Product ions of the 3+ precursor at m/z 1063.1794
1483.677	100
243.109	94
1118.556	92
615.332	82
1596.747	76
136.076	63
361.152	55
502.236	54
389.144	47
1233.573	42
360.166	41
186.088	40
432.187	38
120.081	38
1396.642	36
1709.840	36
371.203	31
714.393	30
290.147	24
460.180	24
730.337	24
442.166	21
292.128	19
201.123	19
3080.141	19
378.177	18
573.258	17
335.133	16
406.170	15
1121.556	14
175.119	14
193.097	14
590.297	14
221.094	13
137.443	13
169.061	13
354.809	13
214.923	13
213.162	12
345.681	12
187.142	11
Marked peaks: 120.081: immonium F, 136.076: immonium Y, 169.061: b2-NH3, 186.088: b2, 201.123: LS internal, 243.109: b3, 292.128: GYA internal, 335.133: NGY internal, 371.203: y3, 378.177: a4, 389.144: b4-NH3, 406.170: b4, 460.180: b5-NH3, 502.236: y4, 573.258: b6-NH3, 590.297: b6, 615.332: y5, 714.393: y6, 1118.556: y10, 1233.573: y11, 1396.642: y12, 1483.677: y13, 1596.747: y14, 1709.840: y15
Peptide: ANGYALSSGVDGEGTVILSYDGFEAVLMHSK (0.90)
Modified residues: none | Elemental formula: C140H215N35O48S | Monoisotopic mass: 3186.5179 Da | Precursor error: -0.5 ppm | Intensity explained: 74% | Bond coverage: 14 of 30 | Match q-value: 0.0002 | Protein: scyllo-inositol 2-dehydrogenase (NADP(+)) IolU (iolU, O05265) | Residues: 200-230 | Order taken from the database: A1-N2, A5-L6, S7-V16, G22-A25, H29-K31

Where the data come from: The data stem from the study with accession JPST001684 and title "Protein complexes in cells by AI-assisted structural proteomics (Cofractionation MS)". Sampled organism(s): Bacillus subtilis subsp. subtilis str. 168. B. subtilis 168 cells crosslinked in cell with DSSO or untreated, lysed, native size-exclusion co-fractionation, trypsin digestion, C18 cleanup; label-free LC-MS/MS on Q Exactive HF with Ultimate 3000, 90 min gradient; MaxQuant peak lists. The sample: strain: 168. Enzyme: trypsin.